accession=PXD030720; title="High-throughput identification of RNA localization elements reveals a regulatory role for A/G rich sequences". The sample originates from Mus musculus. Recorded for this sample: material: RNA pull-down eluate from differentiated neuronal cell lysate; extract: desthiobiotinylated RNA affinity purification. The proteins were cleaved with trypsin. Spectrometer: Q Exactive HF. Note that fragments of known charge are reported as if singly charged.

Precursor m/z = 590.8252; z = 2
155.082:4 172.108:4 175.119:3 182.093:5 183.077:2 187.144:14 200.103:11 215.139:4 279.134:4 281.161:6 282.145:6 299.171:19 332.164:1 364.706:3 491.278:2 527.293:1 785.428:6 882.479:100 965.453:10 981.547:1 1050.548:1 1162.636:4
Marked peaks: 175.119 y1+, 364.706 y7++, 785.428 y8+, 882.479 y9+, 981.547 y10+, 491.278 y10++, 200.103 b2+, 299.171 b3+, 527.293 y5-NH3+, 182.093 b2-H2O+, 183.077 b2-NH3+, 281.161 b3-H2O+, 282.145 b3-NH3+, 172.108 a2+, 155.082 internal-PG
Suggested sequence: QAVPGPSQAAVR
ID confidence: 90%
Formula: C50H85N17O16 | Monoisotopic mass: 1179.6360 Da | Matched intensity: 82% | Protein match: DBF4-type zinc finger-containing protein 2 homolog (Zdbf2, Q5SS00) | Position in protein: 361-372 | Precursor neutral mass: 1179.636 Da | Order not shown by the fragments: Q1-A2, P6-V11